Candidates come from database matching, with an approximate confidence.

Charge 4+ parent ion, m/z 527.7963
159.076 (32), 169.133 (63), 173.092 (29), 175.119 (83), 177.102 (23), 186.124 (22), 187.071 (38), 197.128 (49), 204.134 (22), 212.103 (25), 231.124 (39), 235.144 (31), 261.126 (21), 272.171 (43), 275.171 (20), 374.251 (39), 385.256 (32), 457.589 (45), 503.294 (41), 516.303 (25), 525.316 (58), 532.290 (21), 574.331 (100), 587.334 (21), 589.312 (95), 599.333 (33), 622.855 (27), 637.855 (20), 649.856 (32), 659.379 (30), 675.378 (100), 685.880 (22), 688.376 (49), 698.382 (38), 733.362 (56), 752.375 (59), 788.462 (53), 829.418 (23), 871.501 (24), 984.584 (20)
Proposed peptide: ADGELKHLPVLM(+15.99)ITAEAKR, 0.99
Formula: C92H158N26O28S | Monoisotopic mass: 2107.1460 Da | Precursor mass error: +4.8 ppm | Share of listed intensity explained: 39% | Bond coverage: 9 of 18 | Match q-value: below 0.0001 | Protein match: Chemotaxis protein CheY-3 (cheY, B6EJB9) | Position in protein: 69-87 | Organism: Aliivibrio salmonicida | Order not shown by the fragments: A1-D2, G3-L8, P9-L11, A17-K18
Annotated peaks: 159.076 is a2; 175.119 is y1; 187.071 is b2; 374.251 is y3; 503.294 is y4; 574.331 is y5; 587.334 is b11^2; 622.855 is y11^2; 675.378 is y6; 733.362 is b7-H2O; 788.462 is y7; 871.501 is y8-CH4SO; 984.584 is y9-CH4SO

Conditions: organism=Aliivibrio salmonicida LFI1238. Cultures in minimal medium with 1% beta-chitin harvested at mid-exponential phase; supernatant, pellet and chitin-bound fractions; BugBuster lysis, TCA precipitation, short SDS-gel cleanup, in-gel trypsin digestion, C18 ZipTip; label-free LC-MS/MS on Q Exactive. The sample: strain: LFI1238; medium: minimal medium with 1% beta-chitin as sole carbon source; time: mid-exponential phase. Digestion protease: trypsin. Spectra were recorded on Q Exactive using HCD fragmentation.